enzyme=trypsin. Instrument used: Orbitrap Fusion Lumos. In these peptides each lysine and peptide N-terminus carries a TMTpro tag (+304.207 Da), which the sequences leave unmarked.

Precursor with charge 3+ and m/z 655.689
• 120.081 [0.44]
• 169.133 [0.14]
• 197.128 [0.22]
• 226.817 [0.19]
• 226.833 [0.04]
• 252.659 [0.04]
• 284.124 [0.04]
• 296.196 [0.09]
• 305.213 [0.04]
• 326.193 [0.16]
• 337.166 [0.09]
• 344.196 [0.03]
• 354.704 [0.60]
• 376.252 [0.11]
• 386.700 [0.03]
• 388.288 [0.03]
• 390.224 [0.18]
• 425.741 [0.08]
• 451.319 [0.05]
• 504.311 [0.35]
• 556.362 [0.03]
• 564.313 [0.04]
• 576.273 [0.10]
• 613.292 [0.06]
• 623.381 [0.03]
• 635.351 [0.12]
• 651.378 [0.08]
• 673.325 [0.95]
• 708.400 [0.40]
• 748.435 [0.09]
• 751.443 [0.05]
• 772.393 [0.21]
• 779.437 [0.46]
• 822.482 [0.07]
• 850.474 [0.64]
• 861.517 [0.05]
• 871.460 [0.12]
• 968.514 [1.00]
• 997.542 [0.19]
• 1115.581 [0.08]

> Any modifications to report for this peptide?
None.

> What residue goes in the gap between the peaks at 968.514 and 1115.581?
The gap is 147.067, which matches phenylalanine (F), residue mass 147.068.

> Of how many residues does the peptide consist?
Residues: 17.

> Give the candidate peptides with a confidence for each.
AQFGAAFPVVPGETGGR (secure)

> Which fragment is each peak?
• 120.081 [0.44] imm F
• 169.133 [0.14] int PV-CO
• 197.128 [0.22] int PV
• 226.817 [0.19] ?
• 226.833 [0.04] ?
• 252.659 [0.04] ?
• 284.124 [0.04] int PGE
• 296.196 [0.09] int PVV
• 305.213 [0.04] cleaved tag
• 326.193 [0.16] ?
• 337.166 [0.09] y7++
• 344.196 [0.03] int FPV
• 354.704 [0.60] ?
• 376.252 [0.11] b1
• 386.700 [0.03] y8++
• 388.288 [0.03] ?
• 390.224 [0.18] ?
• 425.741 [0.08] ?
• 451.319 [0.05] ?
• 504.311 [0.35] b2
• 556.362 [0.03] ?
• 564.313 [0.04] ?
• 576.273 [0.10] y6
• 613.292 [0.06] ?
• 623.381 [0.03] a3
• 635.351 [0.12] ?
• 651.378 [0.08] b3
• 673.325 [0.95] y7
• 708.400 [0.40] b4
• 748.435 [0.09] ?
• 751.443 [0.05] a5
• 772.393 [0.21] y8
• 779.437 [0.46] b5
• 822.482 [0.07] a6
• 850.474 [0.64] b6
• 861.517 [0.05] ?
• 871.460 [0.12] y9
• 968.514 [1.00] y10
• 997.542 [0.19] b7
• 1115.581 [0.08] y11